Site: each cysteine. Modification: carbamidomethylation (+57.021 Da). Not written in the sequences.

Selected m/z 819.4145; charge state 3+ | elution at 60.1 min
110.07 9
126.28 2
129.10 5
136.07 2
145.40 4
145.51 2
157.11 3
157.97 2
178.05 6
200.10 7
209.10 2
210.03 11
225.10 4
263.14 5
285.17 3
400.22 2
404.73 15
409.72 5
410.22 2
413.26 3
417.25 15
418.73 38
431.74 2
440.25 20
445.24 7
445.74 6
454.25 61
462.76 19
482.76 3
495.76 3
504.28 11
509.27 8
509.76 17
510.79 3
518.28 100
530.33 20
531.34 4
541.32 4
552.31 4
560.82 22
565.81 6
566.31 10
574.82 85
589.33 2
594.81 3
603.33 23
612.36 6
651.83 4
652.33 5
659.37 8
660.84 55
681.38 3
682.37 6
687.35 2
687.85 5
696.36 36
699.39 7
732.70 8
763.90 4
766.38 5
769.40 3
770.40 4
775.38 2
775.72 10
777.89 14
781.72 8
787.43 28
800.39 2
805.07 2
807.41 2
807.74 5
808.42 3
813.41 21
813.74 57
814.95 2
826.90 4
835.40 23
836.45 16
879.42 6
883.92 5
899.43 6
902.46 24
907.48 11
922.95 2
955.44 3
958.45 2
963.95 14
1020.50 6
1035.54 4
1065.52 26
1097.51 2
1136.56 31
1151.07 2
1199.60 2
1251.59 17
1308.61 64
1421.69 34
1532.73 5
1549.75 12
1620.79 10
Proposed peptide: RQKQASHAQLGDAYDQEIREL
Match probability: 0.99
Formula: C103H166N34O36; Calculated monoisotopic mass: 2455.2204 Da; Error: +0.5 ppm; Explained intensity: 83%; Order not fixed by the main ion series: R1-Q2, R19-L21
Identified fragments: 417.25 is y3 +REL, 530.33 is y4 +I, 659.37 is y5 +E, 787.43 is y6 +Q, 902.46 is y7 +D, 1065.52 is y8 +Y, 1136.56 is y9 +A, 1251.59 is y10 +D, 1308.61 is y11 +G, 1421.69 is y12 +L, 1549.75 is y13 +Q, 775.38 is y13²⁺, 1620.79 is y14 +A, 879.42 is y15²⁺ +H, 285.17 is b2 +RQ, 413.26 is b3 +K, 541.32 is b4 +Q, 612.36 is b5 +A, 699.39 is b6 +S, 836.45 is b7 +H, 418.73 is b7²⁺, 907.48 is b8 +A, 454.25 is b8²⁺, 1035.54 is b9 +Q, 518.28 is b9²⁺, 574.82 is b10²⁺ +L, 603.33 is b11²⁺ +G, 660.84 is b12²⁺ +D, 696.36 is b13²⁺ +A, 777.89 is b14²⁺ +Y, 835.40 is b15²⁺ +D, 899.43 is b16²⁺ +Q, 963.95 is b17²⁺ +E, 1020.50 is b18²⁺ +I, 400.22 is y3-NH3, 770.40 is y6-NH3, 1532.73 is y13-NH3, 766.38 is y13-H2O²⁺, 681.38 is b6-H2O, 682.37 is b6-NH3, 409.72 is b7-H2O²⁺, 410.22 is b7-NH3²⁺, 445.24 is b8-H2O²⁺, 445.74 is b8-NH3²⁺, 509.27 is b9-H2O²⁺, 509.76 is b9-NH3²⁺, 565.81 is b10-H2O²⁺, 566.31 is b10-NH3²⁺, 594.81 is b11-NH3²⁺, 651.83 is b12-H2O²⁺, 652.33 is b12-NH3²⁺, 687.35 is b13-H2O²⁺, 687.85 is b13-NH3²⁺, 826.90 is b15-NH3²⁺, 955.44 is b17-NH3²⁺, 813.41 is precursor-H2O³⁺, 813.74 is precursor-NH3³⁺, 200.10 is QA internal, 209.10 is HA internal, 225.10 is SH internal, 110.07 is imm(H), 136.07 is imm(Y)

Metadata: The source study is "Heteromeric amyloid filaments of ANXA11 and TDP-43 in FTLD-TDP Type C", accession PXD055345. Sampled organism(s): Homo sapiens. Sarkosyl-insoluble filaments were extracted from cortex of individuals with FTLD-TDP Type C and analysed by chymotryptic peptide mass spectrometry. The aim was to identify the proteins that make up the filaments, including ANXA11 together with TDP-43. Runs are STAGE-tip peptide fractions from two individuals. Sarkosyl-insoluble filaments, HFIP disassembly, urea, reduction/alkylation, chymotrypsin digestion, STAGE-tip fractionation (5-60% MeCN), nanoLC C18, Q Exactive Plus, DDA top15. The sample: material: prefrontal cortex, sarkosyl-insoluble filament extract; clinical group: FTLD-TDP type C; extract: sarkosyl-insoluble, chymotrypsin digest; fraction: 3. The proteins had been digested by chymotrypsin. Instrument and fragmentation method: Q Exactive Plus, HCD.